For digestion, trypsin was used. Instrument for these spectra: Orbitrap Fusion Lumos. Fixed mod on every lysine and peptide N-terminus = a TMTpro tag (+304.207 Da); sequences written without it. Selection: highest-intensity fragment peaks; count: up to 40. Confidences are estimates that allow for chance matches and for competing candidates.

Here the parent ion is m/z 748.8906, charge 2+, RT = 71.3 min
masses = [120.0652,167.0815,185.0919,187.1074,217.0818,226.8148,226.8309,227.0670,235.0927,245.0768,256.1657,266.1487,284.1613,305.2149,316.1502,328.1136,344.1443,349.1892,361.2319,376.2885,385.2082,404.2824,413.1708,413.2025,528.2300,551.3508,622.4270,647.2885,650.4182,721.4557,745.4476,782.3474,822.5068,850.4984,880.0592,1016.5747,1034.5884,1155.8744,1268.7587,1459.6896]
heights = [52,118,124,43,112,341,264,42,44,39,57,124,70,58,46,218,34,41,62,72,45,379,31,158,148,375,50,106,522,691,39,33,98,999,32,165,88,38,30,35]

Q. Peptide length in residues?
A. It contains 11 residues.

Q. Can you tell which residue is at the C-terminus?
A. It is threonine (T).

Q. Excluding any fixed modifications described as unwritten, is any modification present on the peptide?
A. No.

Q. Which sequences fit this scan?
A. VFVAEPSVEDT
Confidence in the match: 0.99

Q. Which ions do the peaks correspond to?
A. b5 (850.50); b4 (721.46); b3 (650.42); b1 (404.28); b2 (551.35); b7-H2O (1016.57); int(EPSV) (413.20); int(PSVED) (528.23); int(PSV-H2O) (266.15); int(PS) (185.09); int(PS-H2O) (167.08); y2-H2O (217.08); y6 (647.29); a5 (822.51); b7 (1034.59); a1 (376.29); int(PSV) (284.16); intact tag (305.21); y1 (120.07); a3 (622.43); int(SVE) (316.15); y2 (235.09); int(SV) (187.11); int(ED-H2O) (227.07); int(ED) (245.08); int(VED) (344.14)

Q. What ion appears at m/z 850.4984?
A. The peak at m/z 850.4984 is b5: the first 5 residues (VFVAE), charge 1+.

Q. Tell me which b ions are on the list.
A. b1, b2, b3, b4, b5 and b7.

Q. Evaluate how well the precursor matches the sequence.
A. Against the calculated m/z of 748.8938, the error is -4.3 ppm.

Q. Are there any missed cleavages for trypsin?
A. No site was missed.